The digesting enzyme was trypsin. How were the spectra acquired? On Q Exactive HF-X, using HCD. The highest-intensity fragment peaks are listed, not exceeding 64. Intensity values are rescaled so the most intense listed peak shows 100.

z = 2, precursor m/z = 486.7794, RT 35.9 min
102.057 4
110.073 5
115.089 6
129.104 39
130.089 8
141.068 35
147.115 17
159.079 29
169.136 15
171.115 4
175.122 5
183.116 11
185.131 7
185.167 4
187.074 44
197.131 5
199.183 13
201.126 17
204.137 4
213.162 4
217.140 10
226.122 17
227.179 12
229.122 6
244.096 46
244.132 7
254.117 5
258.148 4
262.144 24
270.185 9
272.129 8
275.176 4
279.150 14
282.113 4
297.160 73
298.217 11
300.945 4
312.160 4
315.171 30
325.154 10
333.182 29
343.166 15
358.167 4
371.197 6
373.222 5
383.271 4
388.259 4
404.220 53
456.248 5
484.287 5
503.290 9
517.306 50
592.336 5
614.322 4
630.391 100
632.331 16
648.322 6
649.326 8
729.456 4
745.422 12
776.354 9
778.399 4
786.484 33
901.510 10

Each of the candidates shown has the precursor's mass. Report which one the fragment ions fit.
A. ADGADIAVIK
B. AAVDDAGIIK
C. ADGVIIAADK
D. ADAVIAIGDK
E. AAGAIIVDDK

Result: C, ADGVIIAADK. Series b and y, matched ions: 6 for A, 2 for B, 13 for C, 6 for D and 3 for E.

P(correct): 99%
Ions assigned: 129.104: y1-18, 130.089: y1-17, 147.115: y1, 159.079: a2, 185.131: internal IA, 185.167: internal VI-28, 187.074: b2, 199.183: internal II-28, 213.162: internal VI, 227.179: internal II, 244.096: b3, 244.132: y2-18, 262.144: y2, 270.185: internal GVI, 272.129: internal DGV, 298.217: internal IIA, 315.171: y3-18, 325.154: b4-18, 333.182: y3, 343.166: b4, 371.197: internal IAAD, 383.271: internal GVII, 404.220: y4, 456.248: b5, 517.306: y5, 630.391: y6, 729.456: y7, 786.484: y8, 901.510: y9